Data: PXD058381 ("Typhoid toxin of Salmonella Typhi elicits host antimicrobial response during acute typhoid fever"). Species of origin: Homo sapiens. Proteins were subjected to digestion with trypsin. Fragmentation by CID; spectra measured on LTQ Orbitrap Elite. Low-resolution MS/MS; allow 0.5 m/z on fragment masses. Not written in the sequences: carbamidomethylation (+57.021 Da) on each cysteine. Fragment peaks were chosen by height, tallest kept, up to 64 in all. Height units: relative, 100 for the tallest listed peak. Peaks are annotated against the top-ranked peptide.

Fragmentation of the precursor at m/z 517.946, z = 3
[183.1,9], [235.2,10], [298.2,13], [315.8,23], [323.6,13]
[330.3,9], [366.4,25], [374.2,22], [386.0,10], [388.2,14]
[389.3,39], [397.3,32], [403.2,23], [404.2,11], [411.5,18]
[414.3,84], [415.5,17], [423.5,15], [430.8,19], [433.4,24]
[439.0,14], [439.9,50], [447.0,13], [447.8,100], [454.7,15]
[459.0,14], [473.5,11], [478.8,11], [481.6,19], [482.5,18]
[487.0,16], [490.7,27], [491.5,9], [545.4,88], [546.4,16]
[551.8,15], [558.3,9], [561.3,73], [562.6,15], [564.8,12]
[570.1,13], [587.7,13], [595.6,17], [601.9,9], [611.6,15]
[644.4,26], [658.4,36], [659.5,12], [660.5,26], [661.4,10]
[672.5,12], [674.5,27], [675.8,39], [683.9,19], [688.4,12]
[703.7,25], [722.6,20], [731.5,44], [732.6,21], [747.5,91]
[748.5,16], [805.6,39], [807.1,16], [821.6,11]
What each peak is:
b2-NH3 298.2
y7²⁺ 374.2
y4-NH3 397.3
y4 414.3
y4+i 415.5
b7²⁺ 447.0
y8²⁺ 447.8
b4 545.4
b4+i 546.4
y5 561.3
b9²⁺ 570.1
b5 658.4
b5+i 659.5
y6 660.5
y6+i 661.4
b12²⁺ 703.7
y7 747.5
y7+i 748.5
b6 805.6
Best hit: WKETLFSVM(ox)PGLK
Match probability: 0.80
Also possible: n/a